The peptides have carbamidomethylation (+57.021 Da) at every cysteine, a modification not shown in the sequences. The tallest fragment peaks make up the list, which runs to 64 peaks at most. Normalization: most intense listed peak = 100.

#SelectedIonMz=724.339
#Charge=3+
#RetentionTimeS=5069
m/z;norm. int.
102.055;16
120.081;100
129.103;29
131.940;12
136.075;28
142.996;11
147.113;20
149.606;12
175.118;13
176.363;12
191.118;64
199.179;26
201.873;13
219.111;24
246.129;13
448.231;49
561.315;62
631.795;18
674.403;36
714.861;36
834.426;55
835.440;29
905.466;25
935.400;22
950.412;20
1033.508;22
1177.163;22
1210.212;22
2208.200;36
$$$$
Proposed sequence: GM[Oxidation]DEFRGDLTGAACILAAMR 0.90
Theoretical neutral mass: 2169.9969 Da | Matched intensity: 42% | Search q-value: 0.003 | Protein: Cytosol aminopeptidase (S-Lap3, Q961W5) | Location: 309-328 | Stretches of unproven order: G1-A12, A17-M19
Ion assignments: {"102.055": "imm E", "120.081": "imm F", "175.118": "y1", "448.231": "y4", "561.315": "y5", "674.403": "y6", "834.426": "y7", "905.466": "y8"}

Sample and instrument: Sample: Drosophila melanogaster. Sample conditions: strain: w1118; material: sperm from seminal vesicles; time: 7 days old; medium: cornmeal medium. Digestion enzyme: trypsin. Instrument | Q Exactive.